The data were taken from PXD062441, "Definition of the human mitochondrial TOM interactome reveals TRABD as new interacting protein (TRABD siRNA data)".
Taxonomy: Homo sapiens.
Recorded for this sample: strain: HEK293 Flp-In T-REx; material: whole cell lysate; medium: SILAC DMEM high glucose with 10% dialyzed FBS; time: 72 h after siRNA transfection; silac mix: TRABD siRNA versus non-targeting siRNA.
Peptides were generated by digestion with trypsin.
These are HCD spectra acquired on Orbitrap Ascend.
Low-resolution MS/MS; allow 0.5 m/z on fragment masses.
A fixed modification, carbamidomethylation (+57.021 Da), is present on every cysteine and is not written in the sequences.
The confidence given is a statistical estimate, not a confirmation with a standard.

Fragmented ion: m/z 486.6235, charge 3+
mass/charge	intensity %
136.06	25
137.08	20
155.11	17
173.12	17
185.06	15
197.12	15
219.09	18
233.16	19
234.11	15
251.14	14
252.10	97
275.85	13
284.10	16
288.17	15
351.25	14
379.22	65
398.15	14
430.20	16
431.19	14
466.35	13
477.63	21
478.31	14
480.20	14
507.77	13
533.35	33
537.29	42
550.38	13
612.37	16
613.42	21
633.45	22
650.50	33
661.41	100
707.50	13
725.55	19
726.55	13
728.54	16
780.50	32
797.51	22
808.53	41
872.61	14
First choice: R(+10.01)IVPGQFLAVDPK(+8.01), 98%
Calculated monoisotopic mass: 1456.8521 Da; Backbone bonds with an ion: 8 of 12; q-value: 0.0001; Precursor neutral mass: 1456.849 Da; Stretches of unproven order: R1-V3, P4-G5, V10-D11
Peak annotations: y1 (155.11) | y2 (252.10) | a3 (351.25) | b3 (379.22) | y4 (466.35) | b5 (533.35) | y5 (537.29) | y6 (650.50) | b6 (661.41) | y7 (797.51) | b7 (808.53)